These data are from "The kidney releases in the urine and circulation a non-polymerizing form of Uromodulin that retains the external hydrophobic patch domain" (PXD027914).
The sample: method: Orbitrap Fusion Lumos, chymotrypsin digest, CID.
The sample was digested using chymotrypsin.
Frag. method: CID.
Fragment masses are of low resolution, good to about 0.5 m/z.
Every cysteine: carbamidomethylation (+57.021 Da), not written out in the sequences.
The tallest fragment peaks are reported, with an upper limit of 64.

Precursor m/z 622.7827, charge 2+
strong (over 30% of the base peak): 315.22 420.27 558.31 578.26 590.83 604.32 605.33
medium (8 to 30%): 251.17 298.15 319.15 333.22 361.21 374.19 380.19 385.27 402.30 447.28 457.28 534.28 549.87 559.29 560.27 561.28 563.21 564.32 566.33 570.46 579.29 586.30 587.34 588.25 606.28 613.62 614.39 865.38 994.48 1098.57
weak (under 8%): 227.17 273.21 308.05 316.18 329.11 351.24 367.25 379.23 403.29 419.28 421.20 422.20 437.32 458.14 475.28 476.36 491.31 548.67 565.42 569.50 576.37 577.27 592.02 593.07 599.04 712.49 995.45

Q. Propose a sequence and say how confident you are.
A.
- LHEGKAEM(+15.99)ADQ, probability 0.99

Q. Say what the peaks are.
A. 251.17: b2 | 315.22: y3-H2O | 333.22: y3 | 380.19: b3 | 419.28: b4-H2O | 437.32: b4 | 549.87: b10^2+ | 566.33: y10^2+ | 613.62: precursor-H2O^2+ | 865.38: y8 | 994.48: y9 | 995.45: y9 iso1 | 1098.57: b10

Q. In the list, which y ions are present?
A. y3, y8, y9 and y10.

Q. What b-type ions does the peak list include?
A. b2, b3, b4 and b10.